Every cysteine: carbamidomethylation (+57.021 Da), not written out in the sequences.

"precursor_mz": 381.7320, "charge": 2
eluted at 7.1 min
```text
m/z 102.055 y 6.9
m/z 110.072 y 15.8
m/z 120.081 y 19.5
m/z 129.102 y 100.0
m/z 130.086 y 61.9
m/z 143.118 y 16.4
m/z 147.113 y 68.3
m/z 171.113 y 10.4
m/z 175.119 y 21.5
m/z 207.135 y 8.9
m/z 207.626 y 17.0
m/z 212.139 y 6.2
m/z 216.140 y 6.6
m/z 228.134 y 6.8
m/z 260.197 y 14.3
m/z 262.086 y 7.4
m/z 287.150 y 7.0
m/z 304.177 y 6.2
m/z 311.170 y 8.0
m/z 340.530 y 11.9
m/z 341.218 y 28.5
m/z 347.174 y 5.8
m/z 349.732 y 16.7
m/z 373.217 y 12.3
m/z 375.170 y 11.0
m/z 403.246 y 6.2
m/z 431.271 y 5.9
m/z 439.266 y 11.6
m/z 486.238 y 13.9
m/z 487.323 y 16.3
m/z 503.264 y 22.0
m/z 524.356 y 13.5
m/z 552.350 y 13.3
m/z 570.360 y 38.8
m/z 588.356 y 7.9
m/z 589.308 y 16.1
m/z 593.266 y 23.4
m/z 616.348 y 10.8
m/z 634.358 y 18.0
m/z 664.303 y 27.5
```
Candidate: KM[Oxidation]GGLLK
Confidence: secure
Formula: C33H63N9O9S
Error: +3.3 ppm
Bonds covered: 4 of 6
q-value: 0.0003
Source protein: NADH-ubiquinone oxidoreductase chain 5 (MT-ND5, P03915)
Location: 358-364
Species: Homo sapiens
Measured neutral mass: 761.449 Da
Assignments:
```text
m/z 102.055 y 6.9 ion unassigned
m/z 110.072 y 15.8 ion unassigned
m/z 120.081 y 19.5 ion unassigned
m/z 129.102 y 100.0 ion y1-H2O
m/z 130.086 y 61.9 ion y1-NH3
m/z 143.118 y 16.4 ion unassigned
m/z 147.113 y 68.3 ion y1
m/z 171.113 y 10.4 ion unassigned
m/z 175.119 y 21.5 ion unassigned
m/z 207.135 y 8.9 ion unassigned
m/z 207.626 y 17.0 ion unassigned
m/z 212.139 y 6.2 ion b2-CH4SO
m/z 216.140 y 6.6 ion unassigned
m/z 228.134 y 6.8 ion internal GGL
m/z 260.197 y 14.3 ion y2
m/z 262.086 y 7.4 ion internal M[Oxidation]GG
m/z 287.150 y 7.0 ion unassigned
m/z 304.177 y 6.2 ion unassigned
m/z 311.170 y 8.0 ion unassigned
m/z 340.530 y 11.9 ion unassigned
m/z 341.218 y 28.5 ion internal GGLL
m/z 347.174 y 5.8 ion unassigned
m/z 349.732 y 16.7 ion precursor-CH4SO 2+
m/z 373.217 y 12.3 ion precursor-NH3 2+
m/z 375.170 y 11.0 ion internal M[Oxidation]GGL
m/z 403.246 y 6.2 ion unassigned
m/z 431.271 y 5.9 ion unassigned
m/z 439.266 y 11.6 ion b5-CH4SO
m/z 486.238 y 13.9 ion b5-NH3
m/z 487.323 y 16.3 ion y5
m/z 503.264 y 22.0 ion b5
m/z 524.356 y 13.5 ion unassigned
m/z 552.350 y 13.3 ion b6-CH4SO
m/z 570.360 y 38.8 ion y6-CH4SO
m/z 588.356 y 7.9 ion a6
m/z 589.308 y 16.1 ion unassigned
m/z 593.266 y 23.4 ion unassigned
m/z 616.348 y 10.8 ion b6
m/z 634.358 y 18.0 ion y6
m/z 664.303 y 27.5 ion unassigned
```

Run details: Taxonomy: Homo sapiens. Sample details: material: right atrium biopsy; clinical group: mitral valve regurgitation; fraction: 6. Protease used: trypsin. Which instrument and fragmentation? Q Exactive and HCD.